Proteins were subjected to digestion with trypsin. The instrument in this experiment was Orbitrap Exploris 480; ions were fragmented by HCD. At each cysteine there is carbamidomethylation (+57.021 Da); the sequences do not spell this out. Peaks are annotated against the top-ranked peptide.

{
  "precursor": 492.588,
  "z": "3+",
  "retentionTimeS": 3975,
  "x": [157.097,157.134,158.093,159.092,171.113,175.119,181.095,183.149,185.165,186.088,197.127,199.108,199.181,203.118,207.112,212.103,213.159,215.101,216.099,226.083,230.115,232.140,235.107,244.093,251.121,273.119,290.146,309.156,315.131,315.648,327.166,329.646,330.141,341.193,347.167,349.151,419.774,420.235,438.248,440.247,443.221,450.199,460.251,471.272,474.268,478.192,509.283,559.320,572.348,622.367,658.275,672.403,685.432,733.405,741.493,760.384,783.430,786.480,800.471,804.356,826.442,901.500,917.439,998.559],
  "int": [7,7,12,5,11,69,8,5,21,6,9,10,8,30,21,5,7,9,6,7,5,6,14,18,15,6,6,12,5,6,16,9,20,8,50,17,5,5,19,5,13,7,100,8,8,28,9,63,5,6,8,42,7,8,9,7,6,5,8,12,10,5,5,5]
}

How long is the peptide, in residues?
Number of residues: 13.

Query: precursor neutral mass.
1474.742 Da, found by subtracting 1.00728 from the m/z and multiplying the difference by 3.

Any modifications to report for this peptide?
Modifications to report: none.

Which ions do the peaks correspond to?
- 175.119: y1+
- 290.146: y2+
- 347.167: y3+
- 460.251: y4+
- 559.320: y5+
- 672.403: y6+
- 800.471: y7+
- 901.500: y8+
- 998.559: y9+
- 235.107: b2+
- 349.151: b3+
- 478.192: b4+
- 804.356: b7+
- 917.439: b8+
- 158.093: y1-NH3+
- 273.119: y2-NH3+
- 330.141: y3-NH3+
- 443.221: y4-NH3+
- 783.430: y7-NH3+
- 658.275: b6-H2O+
- 207.112: a2+
- 450.199: a4+
- 171.113: internal IG
- 181.095: internal PT-H2O
- 185.165: internal LV-CO
- 186.088: internal AN
- 199.108: internal PT
- 212.103: internal TQ-H2O
- 213.159: internal LV
- 216.099: internal NE-CO
- 226.083: internal NE-H2O
- 230.115: internal TQ
- 244.093: internal NE
- 309.156: internal PTQ-H2O
- 315.131: internal ANE
- 327.166: internal PTQ
- 440.247: internal PTQL

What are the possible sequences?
{"YANEPTQLVIGDR": 0.99}

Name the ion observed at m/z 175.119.
You are looking at y1+ at m/z 175.119, which corresponds to the last residue (R), charge 1+.

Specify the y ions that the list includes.
y1, y2, y3, y4, y5, y6, y7, y8 and y9.

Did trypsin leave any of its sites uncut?
No site was missed.